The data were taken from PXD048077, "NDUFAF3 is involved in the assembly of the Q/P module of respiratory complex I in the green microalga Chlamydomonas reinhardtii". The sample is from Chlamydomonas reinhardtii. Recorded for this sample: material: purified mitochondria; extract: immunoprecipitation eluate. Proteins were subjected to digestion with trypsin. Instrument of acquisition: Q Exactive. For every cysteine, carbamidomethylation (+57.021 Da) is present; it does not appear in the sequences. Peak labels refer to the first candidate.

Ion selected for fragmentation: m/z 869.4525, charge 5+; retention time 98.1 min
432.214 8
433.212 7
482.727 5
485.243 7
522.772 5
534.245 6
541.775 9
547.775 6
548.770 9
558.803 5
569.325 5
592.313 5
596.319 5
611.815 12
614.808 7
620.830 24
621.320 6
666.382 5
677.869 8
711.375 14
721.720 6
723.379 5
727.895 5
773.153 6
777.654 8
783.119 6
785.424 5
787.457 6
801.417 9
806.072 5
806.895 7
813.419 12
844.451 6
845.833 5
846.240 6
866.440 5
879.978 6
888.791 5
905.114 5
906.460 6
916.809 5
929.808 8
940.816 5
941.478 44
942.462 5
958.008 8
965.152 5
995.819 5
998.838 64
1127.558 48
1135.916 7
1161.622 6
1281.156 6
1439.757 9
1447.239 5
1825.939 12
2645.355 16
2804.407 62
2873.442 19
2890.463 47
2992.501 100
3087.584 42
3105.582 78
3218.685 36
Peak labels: none made
Candidates: no confident match